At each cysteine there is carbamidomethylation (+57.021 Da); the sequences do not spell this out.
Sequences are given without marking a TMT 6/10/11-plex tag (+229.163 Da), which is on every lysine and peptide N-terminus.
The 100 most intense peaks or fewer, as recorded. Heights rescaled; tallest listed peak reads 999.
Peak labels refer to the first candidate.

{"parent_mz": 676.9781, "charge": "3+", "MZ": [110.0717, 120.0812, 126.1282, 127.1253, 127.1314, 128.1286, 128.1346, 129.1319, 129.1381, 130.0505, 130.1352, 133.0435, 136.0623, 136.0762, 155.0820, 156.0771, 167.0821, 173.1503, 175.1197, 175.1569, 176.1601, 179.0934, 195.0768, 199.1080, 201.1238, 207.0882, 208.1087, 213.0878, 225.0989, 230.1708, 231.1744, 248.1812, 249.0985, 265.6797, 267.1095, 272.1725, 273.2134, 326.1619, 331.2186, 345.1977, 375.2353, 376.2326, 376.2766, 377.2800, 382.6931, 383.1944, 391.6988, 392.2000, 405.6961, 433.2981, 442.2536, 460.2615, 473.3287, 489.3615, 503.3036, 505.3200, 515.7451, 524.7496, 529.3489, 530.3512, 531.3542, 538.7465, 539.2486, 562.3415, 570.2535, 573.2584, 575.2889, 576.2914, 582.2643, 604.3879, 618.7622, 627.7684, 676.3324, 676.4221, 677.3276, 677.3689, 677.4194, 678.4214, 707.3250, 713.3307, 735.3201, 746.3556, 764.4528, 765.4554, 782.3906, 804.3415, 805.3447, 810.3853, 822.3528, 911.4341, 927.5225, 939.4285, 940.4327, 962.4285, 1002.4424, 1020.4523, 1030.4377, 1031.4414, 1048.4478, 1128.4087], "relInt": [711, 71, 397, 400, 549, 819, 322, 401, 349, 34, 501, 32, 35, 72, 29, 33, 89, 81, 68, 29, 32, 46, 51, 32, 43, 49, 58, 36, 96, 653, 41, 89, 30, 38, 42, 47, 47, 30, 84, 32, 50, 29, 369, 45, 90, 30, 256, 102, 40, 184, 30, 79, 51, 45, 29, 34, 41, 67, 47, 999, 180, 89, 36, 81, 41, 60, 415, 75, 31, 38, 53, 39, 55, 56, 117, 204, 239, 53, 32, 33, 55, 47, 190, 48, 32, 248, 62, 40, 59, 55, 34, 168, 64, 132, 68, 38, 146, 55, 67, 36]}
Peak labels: 376.2766 = y1 +K, 433.2981 = y2 +G, 530.3512 = y3 +P, 265.6797 = y3++, 764.4528 = y5 +SF, 331.2186 = b1 +T, 460.2615 = b2 +E, 575.2889 = b3 +D, 735.3201 = b4 +C, 1128.4087 = b7 +S[+79.9663]PE, 442.2536 = b2-H2O, 804.3415 = b5-H3PO4, 1030.4377 = b7-H3PO4, 627.7684 = b9-H3PO4++, 707.3250 = a4, 155.0820 = internal PG, 207.0882 = internal HS-H2O, 225.0989 = internal HS, 249.0985 = internal EH-H2O, 267.1095 = internal EH, 110.0717 = imm(H), 120.0812 = imm(F), 133.0435 = imm(C(cam)), 230.1708 = tag ion, 126.1282 = reporter, 127.1253 = reporter, 127.1314 = reporter, 128.1286 = reporter, 128.1346 = reporter, 129.1319 = reporter, 129.1381 = reporter, 130.1352 = reporter, 231.1744 = tag ion M+1, 377.2800 = y1 M+1, 531.3542 = y3 M+1, 576.2914 = b3 M+1, 765.4554 = y5 M+1, 805.3447 = b5-H3PO4 M+1, 1031.4414 = b7-H3PO4 M+1
Possible peptides:
#1 TEDCS[+79.9663]PEHSFPGK, 0.90
#2 TEDCSPEHS[+79.9663]FPGK, 0.05
The doubt is over which residue is modified.
Modified residues: phosphorylation on S5
Chemical formula: C78[13C]8H132N19[15N]2O31PS
Calculated monoisotopic mass: 2027.9066 Da
Precursor mass error: +2.9 ppm
Intensity explained: 70%

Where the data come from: The sample originates from Mus musculus.